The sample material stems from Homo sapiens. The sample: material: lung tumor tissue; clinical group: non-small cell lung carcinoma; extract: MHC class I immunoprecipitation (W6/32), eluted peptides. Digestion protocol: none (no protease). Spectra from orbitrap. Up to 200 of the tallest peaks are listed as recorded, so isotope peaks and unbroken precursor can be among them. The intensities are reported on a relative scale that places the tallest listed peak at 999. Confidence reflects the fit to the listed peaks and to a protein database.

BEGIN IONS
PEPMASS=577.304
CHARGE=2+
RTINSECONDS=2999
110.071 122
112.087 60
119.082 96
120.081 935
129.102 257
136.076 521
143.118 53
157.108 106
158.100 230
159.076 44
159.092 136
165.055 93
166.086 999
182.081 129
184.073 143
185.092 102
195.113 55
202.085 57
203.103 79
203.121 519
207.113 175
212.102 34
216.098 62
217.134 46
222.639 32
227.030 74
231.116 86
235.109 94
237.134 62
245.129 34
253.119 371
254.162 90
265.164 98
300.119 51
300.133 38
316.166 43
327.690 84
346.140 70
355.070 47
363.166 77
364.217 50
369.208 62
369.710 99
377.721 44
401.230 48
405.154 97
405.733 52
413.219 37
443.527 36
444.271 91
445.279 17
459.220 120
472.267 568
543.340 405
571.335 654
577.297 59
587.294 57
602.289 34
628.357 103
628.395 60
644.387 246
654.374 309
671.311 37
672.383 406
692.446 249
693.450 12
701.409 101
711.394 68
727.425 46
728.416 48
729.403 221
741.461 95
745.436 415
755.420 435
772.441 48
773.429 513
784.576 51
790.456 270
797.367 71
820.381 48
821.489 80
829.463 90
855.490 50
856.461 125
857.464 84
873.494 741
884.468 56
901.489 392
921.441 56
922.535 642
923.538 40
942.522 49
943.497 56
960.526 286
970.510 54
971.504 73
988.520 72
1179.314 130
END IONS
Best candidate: RPFAVTTQSF [99%]
Mods: none
Formula: C53H80N14O15
Monoisotopic mass: 1152.5928 Da
Intensity explained: 56%
Cleavages seen: 8 of 9
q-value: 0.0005
Taxon: Homo sapiens
Observed mass: 1152.593 Da
Assignments: 112.087 (imm R-NH3), 120.081 (imm F), 166.086 (y1), 185.092 (int. TT-H2O), 203.103 (int. TT), 216.098 (int. QS), 217.134 (int. PF-CO), 235.109 (y2-H2O), 237.134 (b2-NH3), 245.129 (int. PF), 253.119 (y2), 254.162 (b2), 316.166 (int. PFA), 327.690 (b6-H2O^2+), 363.166 (y3-H2O), 401.230 (b3), 444.271 (a4), 445.279 (a4 13C), 472.267 (b4), 543.340 (a5), 571.335 (b5), 644.387 (a6), 654.374 (b6-H2O), 672.383 (b6), 745.436 (a7), 755.420 (b7-H2O), 773.429 (b7), 873.494 (a8), 884.468 (b8-NH3), 901.489 (b8), 960.526 (a9), 970.510 (b9-H2O), 971.504 (b9-NH3), 988.520 (b9)